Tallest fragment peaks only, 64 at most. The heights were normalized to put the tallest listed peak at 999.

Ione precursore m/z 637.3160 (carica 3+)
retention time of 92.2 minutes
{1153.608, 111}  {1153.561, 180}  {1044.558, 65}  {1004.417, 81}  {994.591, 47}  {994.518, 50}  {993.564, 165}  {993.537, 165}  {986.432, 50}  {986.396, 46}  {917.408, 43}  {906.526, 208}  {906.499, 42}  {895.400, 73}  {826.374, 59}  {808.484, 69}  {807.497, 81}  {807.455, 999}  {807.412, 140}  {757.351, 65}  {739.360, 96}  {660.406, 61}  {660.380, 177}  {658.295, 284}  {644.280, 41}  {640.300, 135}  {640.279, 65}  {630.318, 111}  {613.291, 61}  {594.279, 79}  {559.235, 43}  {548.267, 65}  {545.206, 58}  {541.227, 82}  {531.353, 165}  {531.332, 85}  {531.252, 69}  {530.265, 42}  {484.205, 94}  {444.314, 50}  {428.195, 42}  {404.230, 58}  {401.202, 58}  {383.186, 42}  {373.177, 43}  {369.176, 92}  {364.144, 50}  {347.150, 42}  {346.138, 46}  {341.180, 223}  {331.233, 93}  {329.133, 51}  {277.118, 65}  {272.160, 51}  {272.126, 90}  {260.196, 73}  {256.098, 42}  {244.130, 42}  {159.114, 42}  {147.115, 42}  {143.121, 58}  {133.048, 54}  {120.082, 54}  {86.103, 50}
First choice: ESGIDGVVC[Carbamidomethyl]SVFESLAIK
Confidence in the match: 0.99
Mods: carbamidomethylation on C9 | Elemental formula: C83H136N20O29S | Theoretical neutral mass: 1908.9503 Da | Mass error: -12.6 ppm | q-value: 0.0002 | Protein: Orotidine 5'-phosphate decarboxylase (pyrF, P56155)
Fragment ions: 807.455 y7, 658.295 b7, 906.526 y8, 660.380 y6, 531.353 y5, 993.564 y9, 640.300 b7-H2O, 1153.608 y10, 739.360 b8-H2O, 484.205 b5-H2O, 331.233 y3, 369.176 b4-H2O, 541.227 b6-H2O, 1004.417 b10, 260.196 y2, 277.118 int. FE, 401.202 int. ESLA, 404.230 y7++, 120.082 imm F, 272.160 int. SLA, 444.314 y4, 986.432 b10-H2O, 917.408 b9, 559.235 b6, 147.115 y1

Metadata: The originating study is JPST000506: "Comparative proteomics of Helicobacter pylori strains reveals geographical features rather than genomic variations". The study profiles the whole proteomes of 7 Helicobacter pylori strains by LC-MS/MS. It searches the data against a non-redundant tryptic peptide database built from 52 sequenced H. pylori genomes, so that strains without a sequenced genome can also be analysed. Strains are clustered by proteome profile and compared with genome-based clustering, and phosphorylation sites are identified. Recorded for this sample: organism: Helicobacter pylori. Proteolytic enzyme: trypsin.